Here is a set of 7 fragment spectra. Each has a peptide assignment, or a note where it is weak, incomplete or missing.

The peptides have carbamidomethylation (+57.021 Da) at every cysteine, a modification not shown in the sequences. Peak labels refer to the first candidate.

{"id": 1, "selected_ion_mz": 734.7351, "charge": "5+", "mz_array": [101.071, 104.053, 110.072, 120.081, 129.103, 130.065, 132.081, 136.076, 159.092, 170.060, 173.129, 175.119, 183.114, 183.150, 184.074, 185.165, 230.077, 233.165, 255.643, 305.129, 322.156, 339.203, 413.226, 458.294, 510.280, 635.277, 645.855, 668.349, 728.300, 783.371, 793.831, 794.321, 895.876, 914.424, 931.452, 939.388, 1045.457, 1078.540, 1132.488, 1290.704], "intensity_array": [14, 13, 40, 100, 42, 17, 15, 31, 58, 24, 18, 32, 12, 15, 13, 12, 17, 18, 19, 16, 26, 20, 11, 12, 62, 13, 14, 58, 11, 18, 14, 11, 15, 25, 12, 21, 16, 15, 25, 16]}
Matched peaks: y1 at 175.119 | y3 at 413.226 | y4 at 510.280 | y4++ at 255.643 | y6 at 668.349 | y7 at 783.371 | y8 at 914.424 | y9 at 1045.457 | y10 at 1132.488 | y11++ at 635.277 | y14++ at 793.831 | y16++ at 895.876 | y17++ at 939.388 | b8 at 1078.540 | b10++ at 645.855 | a2 at 322.156 | int(ND) at 230.077 | int(PLQ) at 339.203 | Imm-Q at 101.071 | Imm-M at 104.053 | Imm-H at 110.072 | Imm-F at 120.081 | Imm-Y at 136.076 | Imm-W at 159.092
Candidate peptides:
1. WYDKPLQFIVNDNGTSGFMGEHSMMDGTPTHR as its M+1 isotope, moderate, 70%
2. WYDKPLQFIVNDN[Deamidated]GTSGFMGEHSMMDGTPTHR, very low, 25%
The extra dalton could be deamidation or an isotope peak.
Taxon: Neurospora crassa

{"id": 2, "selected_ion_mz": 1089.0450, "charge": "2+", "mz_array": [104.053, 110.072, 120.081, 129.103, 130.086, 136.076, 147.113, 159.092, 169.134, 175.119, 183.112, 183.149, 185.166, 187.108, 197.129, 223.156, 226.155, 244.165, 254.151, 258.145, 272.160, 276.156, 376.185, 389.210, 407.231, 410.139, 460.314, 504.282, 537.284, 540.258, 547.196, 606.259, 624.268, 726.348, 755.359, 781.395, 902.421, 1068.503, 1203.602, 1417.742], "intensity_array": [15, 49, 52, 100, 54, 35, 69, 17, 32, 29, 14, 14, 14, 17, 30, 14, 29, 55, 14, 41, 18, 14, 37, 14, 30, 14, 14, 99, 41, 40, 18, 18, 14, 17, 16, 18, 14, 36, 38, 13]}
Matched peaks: y1 at 147.113 | y2 at 276.156 | b5 at 540.258 | b7 at 781.395 | b10 at 1068.503 | y1-H2O at 129.103 | y1-NH3 at 130.086 | y2-H2O at 258.145 | int(LAS-H2O) at 254.151 | int(LAS) at 272.160 | int(MYD) at 410.139 | int(PVMYD) at 606.259 | Imm-M at 104.053 | Imm-H at 110.072 | Imm-Y at 136.076
Candidate peptides:
1. MLASHLQTADPVMYDIIEK as its M+2 isotope, moderate, 70%

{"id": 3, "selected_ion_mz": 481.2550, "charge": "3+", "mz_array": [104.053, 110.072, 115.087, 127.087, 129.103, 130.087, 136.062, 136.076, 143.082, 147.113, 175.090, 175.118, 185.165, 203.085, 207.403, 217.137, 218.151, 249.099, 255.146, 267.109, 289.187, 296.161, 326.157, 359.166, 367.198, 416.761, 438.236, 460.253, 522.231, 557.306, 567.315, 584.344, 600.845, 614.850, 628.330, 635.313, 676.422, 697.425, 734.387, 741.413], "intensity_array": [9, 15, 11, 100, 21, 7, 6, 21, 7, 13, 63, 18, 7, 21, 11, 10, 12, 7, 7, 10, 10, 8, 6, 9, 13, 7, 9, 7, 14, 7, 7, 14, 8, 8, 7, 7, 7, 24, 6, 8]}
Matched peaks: y1 at 175.118 | y6 at 676.422 | y7++ at 416.761 | b2 at 143.082 | y2-NH3 at 255.146 | y11-H3PO4++ at 600.845 | a2 at 115.087
Candidate peptides:
1. AAS[Phospho]AIDRPPPLPR as its M+1 isotope, low, 60%
2. AGRLQIY[Phospho]IQTAK, very low, 5%
The evidence is split between these peptides.

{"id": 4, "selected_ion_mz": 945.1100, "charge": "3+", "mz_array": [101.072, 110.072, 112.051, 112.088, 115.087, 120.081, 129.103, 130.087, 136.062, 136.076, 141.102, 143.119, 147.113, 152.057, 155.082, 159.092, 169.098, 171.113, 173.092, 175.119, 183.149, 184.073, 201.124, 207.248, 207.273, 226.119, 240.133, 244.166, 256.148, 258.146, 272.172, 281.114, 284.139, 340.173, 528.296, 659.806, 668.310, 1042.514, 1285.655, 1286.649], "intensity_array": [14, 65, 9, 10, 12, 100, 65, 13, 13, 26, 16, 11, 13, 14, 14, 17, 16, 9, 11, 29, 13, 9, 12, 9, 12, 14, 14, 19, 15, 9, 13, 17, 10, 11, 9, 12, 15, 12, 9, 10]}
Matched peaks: y1 at 147.113 | y2 at 244.166 | y12 at 1285.655 | y1-H2O at 129.103 | y1-NH3 at 130.087 | b3-H3PO4 at 340.173 | b14-H3PO4++ at 668.310 | int(SGL-H2O) at 240.133 | int(SGL) at 258.146 | Imm-H at 110.072 | Imm-R-NH3 at 112.088 | Imm-Y at 136.076 | y12 13C at 1286.649
Candidate peptides:
1. RNS[Phospho]GGTIGTNHNSGLPYTSAGNTHLPK as its M+2 isotope, very low, 30%
2. RNSGGT[Phospho]IGTNHNSGLPYTSAGNTHLPK as its M+2 isotope, very low, 10%
3. RNSGGTIGTNHNS[Phospho]GLPYTSAGNTHLPK as its M+2 isotope, very low, 10%
4. RNSGGTIGT[Phospho]NHNSGLPYTSAGNTHLPK as its M+2 isotope, very low, 5%
The fragments leave the site open.

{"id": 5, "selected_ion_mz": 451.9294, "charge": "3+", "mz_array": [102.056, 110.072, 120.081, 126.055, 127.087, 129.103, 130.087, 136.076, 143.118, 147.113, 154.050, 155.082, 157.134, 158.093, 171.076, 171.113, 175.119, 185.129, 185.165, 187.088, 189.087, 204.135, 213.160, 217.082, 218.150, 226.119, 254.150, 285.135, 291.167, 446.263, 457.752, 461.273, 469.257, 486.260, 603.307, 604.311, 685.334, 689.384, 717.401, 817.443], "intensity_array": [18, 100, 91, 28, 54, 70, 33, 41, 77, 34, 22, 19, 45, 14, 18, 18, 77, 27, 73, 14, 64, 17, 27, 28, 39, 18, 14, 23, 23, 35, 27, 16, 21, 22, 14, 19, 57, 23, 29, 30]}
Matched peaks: nothing assigned
Candidate peptides: unassigned

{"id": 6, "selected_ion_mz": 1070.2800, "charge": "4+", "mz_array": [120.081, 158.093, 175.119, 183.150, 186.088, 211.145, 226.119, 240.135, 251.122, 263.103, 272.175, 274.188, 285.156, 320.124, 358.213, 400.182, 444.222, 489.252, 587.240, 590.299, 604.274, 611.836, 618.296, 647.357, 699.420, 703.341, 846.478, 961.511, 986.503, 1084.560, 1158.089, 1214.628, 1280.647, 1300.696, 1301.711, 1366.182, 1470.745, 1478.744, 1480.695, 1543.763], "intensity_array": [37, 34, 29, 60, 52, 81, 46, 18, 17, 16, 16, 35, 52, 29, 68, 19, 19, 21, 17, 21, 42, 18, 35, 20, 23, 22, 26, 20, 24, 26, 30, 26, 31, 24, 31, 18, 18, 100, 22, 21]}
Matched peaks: y1 at 175.119 | y2 at 274.188 | y19++ at 1084.560 | y20++ at 1158.089 | y21++ at 1214.628 | y24++ at 1366.182 | y26++ at 1478.744 | b2 at 186.088 | b3 at 285.156 | b4 at 400.182 | b6 at 604.274 | b7 at 703.341 | b6-NH3 at 587.240 | a2 at 158.093 | int(PL-CO) at 183.150 | int(PL) at 211.145 | int(PQ) at 226.119 | int(DF) at 263.103 | int(DFG) at 320.124 | int(PLF) at 358.213 | int(PLFM) at 489.252 | int(PLFME) at 618.296 | Imm-F at 120.081
Candidate peptides:
1. NAVDFGVPLFMEPQTAMLFAQCMAEKLPRPEGIPSEVR as its M+2 isotope, high, 85%
Monoisotopic mass: 4275.0989 Da
Matched intensity: 71%
Cleavages seen: 12 of 37
Taxon: Neurospora crassa

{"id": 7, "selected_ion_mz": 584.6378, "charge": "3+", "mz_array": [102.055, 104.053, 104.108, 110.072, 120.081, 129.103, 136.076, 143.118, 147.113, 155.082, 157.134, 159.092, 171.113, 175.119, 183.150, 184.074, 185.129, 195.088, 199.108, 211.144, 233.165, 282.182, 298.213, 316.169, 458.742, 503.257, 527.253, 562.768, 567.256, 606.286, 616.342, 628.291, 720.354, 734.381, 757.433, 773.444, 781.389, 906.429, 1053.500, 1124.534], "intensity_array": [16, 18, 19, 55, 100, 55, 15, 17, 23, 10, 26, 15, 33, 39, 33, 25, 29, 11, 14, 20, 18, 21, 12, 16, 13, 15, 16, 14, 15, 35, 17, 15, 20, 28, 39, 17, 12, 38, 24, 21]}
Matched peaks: y1 at 175.119 | y5 at 606.286 | y6 at 734.381 | y8 at 906.429 | y9 at 1053.500 | y9++ at 527.253 | y10 at 1124.534 | y10++ at 562.768 | y11++ at 628.291 | y13++ at 720.354 | b2 at 199.108 | a2 at 171.113 | int(LA-CO) at 157.134 | int(PL-CO) at 183.150 | int(LA) at 185.129 | int(PL) at 211.144 | int(PLA) at 282.182 | int(LAL) at 298.213 | int(ALM) at 316.169 | Imm-E at 102.055 | Imm-M at 104.053 | Imm-F at 120.081
Candidate peptides:
1. TPLALMAFGDKSETNR as its M+1 isotope, very high, 99%
Monoisotopic mass: 1749.8720 Da
Matched intensity: 60%
Cleavages seen: 9 of 15
Taxon: Neurospora crassa

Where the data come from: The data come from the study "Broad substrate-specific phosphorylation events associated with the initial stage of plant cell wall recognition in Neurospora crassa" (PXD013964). Species: Neurospora crassa. The digest was prepared with trypsin. Data were collected on Q Exactive.